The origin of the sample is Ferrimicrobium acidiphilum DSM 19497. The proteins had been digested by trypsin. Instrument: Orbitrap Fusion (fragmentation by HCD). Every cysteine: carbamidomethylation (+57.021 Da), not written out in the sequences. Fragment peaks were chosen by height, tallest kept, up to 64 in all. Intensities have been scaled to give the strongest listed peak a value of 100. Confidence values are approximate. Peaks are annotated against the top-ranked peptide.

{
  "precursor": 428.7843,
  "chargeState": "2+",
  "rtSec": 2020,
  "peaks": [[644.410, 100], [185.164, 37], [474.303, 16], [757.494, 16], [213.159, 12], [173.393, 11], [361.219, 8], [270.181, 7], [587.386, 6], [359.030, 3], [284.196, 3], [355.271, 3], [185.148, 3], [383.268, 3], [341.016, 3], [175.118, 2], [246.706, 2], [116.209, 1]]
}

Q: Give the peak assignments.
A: 175.118: y1; 361.219: y3; 474.303: y4; 587.386: y5; 644.410: y6; 757.494: y7; 213.159: b2; 270.181: b3; 383.268: b4; 185.164: a2; 355.271: a4; 284.196: int LGL

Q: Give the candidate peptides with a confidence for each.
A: VLGLLVSR
How sure: 99%
Also possible: none in contention

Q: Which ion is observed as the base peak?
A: The signal at m/z 644.410 corresponds to y6, namely the last 6 residues (GLLVSR), charge 1+.